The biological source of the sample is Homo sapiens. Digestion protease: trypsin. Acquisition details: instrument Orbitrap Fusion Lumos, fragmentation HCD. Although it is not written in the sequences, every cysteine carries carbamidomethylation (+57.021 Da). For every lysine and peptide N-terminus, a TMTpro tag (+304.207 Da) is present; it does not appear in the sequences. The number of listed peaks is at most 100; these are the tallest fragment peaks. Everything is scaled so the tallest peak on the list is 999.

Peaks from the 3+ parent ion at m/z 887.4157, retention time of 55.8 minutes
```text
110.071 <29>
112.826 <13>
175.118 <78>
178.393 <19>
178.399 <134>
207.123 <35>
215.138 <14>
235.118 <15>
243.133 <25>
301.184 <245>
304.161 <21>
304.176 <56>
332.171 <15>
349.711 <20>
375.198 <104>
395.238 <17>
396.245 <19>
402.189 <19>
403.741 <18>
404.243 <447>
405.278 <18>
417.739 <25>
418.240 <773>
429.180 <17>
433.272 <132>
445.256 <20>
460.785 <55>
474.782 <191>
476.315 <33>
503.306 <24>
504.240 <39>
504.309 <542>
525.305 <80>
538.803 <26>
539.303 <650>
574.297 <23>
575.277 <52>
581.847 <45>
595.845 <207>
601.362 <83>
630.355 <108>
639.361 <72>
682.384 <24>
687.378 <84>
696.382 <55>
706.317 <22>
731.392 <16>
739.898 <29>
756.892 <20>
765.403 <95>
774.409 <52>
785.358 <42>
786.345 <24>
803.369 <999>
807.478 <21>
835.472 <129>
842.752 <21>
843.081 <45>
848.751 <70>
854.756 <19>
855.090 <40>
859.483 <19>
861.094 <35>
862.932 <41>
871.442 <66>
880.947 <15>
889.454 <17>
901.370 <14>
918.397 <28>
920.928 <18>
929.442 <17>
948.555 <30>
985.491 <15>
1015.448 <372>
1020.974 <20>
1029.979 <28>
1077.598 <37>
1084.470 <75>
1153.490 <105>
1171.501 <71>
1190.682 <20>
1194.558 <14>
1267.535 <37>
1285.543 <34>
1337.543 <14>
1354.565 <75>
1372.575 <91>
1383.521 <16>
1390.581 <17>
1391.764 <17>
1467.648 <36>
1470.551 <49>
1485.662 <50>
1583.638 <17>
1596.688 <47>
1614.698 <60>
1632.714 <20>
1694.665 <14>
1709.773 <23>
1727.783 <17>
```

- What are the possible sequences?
  QAPPHIELSNSS[Phospho]PDPMAEAER [99%]

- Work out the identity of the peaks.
  m/z 175.12: y1
m/z 304.16: y2
m/z 375.20: y3
m/z 504.24: y4
m/z 575.28: y5
m/z 706.32: y6
m/z 803.37: y7
m/z 402.19: y7++
m/z 918.40: y8
m/z 1015.45: y9
m/z 1383.52: y12
m/z 1470.55: y13
m/z 1583.64: y14
m/z 433.27: b1
m/z 504.31: b2
m/z 601.36: b3
m/z 835.47: b5
m/z 418.24: b5++
m/z 948.56: b6
m/z 474.78: b6++
m/z 1077.60: b7
m/z 539.30: b7++
m/z 1190.68: b8
m/z 595.85: b8++
m/z 639.36: b9++
m/z 1391.76: b10
m/z 696.38: b10++
m/z 739.90: b11++
m/z 929.44: b14++
m/z 785.36: y7-H2O
m/z 786.35: y7-NH3
m/z 901.37: y8-NH3
m/z 1084.47: y10-H3PO4
m/z 1171.50: y11-H3PO4
m/z 1285.54: y12-H3PO4
m/z 1372.58: y13-H3PO4
m/z 1485.66: y14-H3PO4
m/z 1614.70: y15-H3PO4
m/z 1694.67: y15-H2O
m/z 1727.78: y16-H3PO4
m/z 1029.98: y19-H3PO4++
m/z 630.36: b9-H2O++
m/z 687.38: b10-H2O++
m/z 774.41: b12-H3PO4++
m/z 920.93: b14-NH3++
m/z 405.28: a1
m/z 476.32: a2
m/z 807.48: a5
m/z 854.76: parent-H3PO4+++
m/z 207.12: int. PH-CO
m/z 215.14: int. IE-CO
m/z 235.12: int. PH
m/z 243.13: int. IE
m/z 332.17: int. PPH
m/z 429.18: int. PMAE
m/z 445.26: int. PPHI
m/z 574.30: int. PPHIE
m/z 110.07: H immonium
m/z 855.09: parent-H3PO4+++ isotope